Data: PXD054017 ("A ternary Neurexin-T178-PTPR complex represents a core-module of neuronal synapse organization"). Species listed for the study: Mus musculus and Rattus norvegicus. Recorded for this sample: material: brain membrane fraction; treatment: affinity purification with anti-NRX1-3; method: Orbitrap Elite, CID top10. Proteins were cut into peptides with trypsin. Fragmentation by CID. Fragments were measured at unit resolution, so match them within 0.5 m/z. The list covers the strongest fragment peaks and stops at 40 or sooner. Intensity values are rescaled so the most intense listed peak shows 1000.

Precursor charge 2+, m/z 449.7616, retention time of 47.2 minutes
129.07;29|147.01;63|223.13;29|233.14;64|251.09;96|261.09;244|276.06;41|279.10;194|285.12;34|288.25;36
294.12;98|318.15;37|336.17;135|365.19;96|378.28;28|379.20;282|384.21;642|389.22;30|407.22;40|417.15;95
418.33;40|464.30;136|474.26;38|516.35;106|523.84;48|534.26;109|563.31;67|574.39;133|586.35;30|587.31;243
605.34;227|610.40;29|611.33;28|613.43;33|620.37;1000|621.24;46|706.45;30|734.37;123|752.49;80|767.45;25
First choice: [Formyl]-IHGVVAFK (90%)
Mods: formylation on the N-terminus; Formula: C43H67N11O10; Precursor mass error: +1.6 ppm; Share of listed intensity explained: 73%; Cleavages seen: 7 of 7; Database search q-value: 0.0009; Measured neutral mass: 897.509 Da; Stretches of unproven order: none
Peak identities: 129.07 [y1-H2O]; 147.01 [y1]; 251.09 [a2]; 261.09 [b2-H2O]; 276.06 [y2-H2O]; 279.10 [b2]; 294.12 [y2]; 318.15 [b3-H2O]; 336.17 [b3]; 365.19 [y3]; 379.20 [y7²⁺]; 407.22 [a4]; 417.15 [b4-H2O]; 464.30 [y4]; 516.35 [b5-H2O]; 534.26 [b5]; 563.31 [y5]; 587.31 [b6-H2O]; 605.34 [b6]; 620.37 [y6]; 621.24 [y6 M+1]; 734.37 [b7-H2O]; 752.49 [b7]